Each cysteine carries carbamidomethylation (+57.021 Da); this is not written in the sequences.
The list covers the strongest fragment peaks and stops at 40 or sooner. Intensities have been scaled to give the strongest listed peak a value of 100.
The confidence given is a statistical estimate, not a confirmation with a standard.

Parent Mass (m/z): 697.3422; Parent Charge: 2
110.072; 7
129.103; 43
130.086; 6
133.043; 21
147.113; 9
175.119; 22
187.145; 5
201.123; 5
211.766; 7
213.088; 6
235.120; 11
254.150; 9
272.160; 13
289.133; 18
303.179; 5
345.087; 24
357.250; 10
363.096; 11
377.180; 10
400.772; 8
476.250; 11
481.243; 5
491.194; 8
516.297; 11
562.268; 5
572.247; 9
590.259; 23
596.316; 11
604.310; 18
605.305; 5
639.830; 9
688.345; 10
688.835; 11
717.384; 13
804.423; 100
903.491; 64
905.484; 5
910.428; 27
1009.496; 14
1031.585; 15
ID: DSCKVSIQVSDR 0.99
Molecular formula: C55H96N18O22S | Calculated mass: 1392.6667 Da | Precursor error: +2.2 ppm | Share of listed intensity explained: 69% | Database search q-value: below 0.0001 | Protein: Titin (Ttn, A2ASS6) | Precursor neutral mass: 1392.670 Da
Annotation: 133.043: immonium C(cam); 175.119: y(1); 201.123: int(SI); 289.133: int(CK); 345.087: b(3)-H2O; 363.096: b(3); 377.180: y(3); 476.250: y(4); 491.194: b(4); 516.297: y(9) 2+; 562.268: a(5); 572.247: b(5)-H2O; 590.259: b(5); 596.316: y(10) 2+; 604.310: y(5); 639.830: y(11) 2+; 688.345: parent-H2O 2+; 688.835: parent-NH3 2+; 717.384: y(6); 804.423: y(7); 903.491: y(8); 1031.585: y(9)

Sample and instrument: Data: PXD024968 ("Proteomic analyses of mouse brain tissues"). The sample was prepared from Mus musculus. Peptides were produced with trypsin as the protease. MS2 spectra: HCD, acquired on Q Exactive HF.